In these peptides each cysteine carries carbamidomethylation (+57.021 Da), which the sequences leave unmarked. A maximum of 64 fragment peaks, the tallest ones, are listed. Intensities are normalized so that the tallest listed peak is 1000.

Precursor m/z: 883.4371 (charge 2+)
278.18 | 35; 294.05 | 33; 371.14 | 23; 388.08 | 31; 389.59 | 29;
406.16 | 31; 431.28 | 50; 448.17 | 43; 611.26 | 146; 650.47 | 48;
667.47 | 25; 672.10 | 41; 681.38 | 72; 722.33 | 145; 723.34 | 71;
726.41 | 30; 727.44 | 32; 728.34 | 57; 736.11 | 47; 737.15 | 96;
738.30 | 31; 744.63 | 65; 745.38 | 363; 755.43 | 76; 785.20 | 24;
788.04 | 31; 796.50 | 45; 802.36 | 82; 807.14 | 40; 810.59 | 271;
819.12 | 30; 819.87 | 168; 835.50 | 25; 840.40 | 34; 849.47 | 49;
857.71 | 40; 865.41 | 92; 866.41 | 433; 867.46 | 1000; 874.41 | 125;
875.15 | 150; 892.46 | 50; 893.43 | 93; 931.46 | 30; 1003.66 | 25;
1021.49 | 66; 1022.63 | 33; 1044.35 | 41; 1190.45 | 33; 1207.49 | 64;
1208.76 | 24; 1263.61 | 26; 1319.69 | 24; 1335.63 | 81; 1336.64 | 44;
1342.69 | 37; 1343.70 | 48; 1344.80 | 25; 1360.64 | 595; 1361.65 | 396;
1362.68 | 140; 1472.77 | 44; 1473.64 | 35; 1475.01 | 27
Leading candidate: YNKPNQEGIYQHFK 0.99
Mods: none | Chemical formula: C81H116N22O23 | Calculated monoisotopic mass: 1764.8584 Da | Precursor error: +0.7 ppm | Explained intensity: 49% | Bonds covered: 12 of 13 | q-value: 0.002 | Protein match: 4-hydroxy-tetrahydrodipicolinate synthase (dapA, A0A7W0BWW7) | Termini: one end was not made by the enzyme | Order taken from the database: N5-Q6
Assigned peaks: {"y_11": 1360.64, "y_11 13C": 1361.65, "b_6": 745.38, "b_13(2+)": 810.59, "parent-17(2+)": 875.15, "y_5": 722.33, "b_12(2+)": 737.15, "y_13(2+)": 802.36, "b_11": 1335.63, "y_5 13C": 723.34, "y_8": 1021.49, "b_10": 1207.49, "b_6-17": 728.34, "y_7": 892.46, "y_3": 431.28, "y_11-17": 1343.70, "b_12": 1472.77, "b_11 13C": 1336.64, "b_9": 1044.35, "y_11-18": 1342.69, "b_12 13C": 1473.64, "b_2": 278.18, "b_10-17": 1190.45, "y_2": 294.05, "y_8 13C": 1022.63, "b_6-18": 727.44, "b_3": 406.16, "b_8": 931.46, "y_10": 1263.61, "y_6": 835.50, "y_11-17 13C": 1344.80}

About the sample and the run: Source species: Thermaerobacillus caldiproteolyticus. Culture supernatant after 12 h at 55°C in casein medium; proteins precipitated with TCA/acetone, denatured in guanidine-HCl, reduced, alkylated, trypsin digested, ZipTip C18 desalted; LC-MS/MS on LTQ Orbitrap Elite. The sample: strain: 1A02591; material: culture supernatant (secretome); medium: casein medium (0.3% casein, 0.2% yeast extract, artificial seawater, pH 7.5); time: 12 h growth at 55°C; extract: TCA/acetone precipitated proteins, trypsin digest; genome: JAEILW000000000. Digestion was done with trypsin. The fragmentation method was CID, and the measurements were made on LTQ Orbitrap Elite. MS2 resolution: low (0.5 m/z tolerance).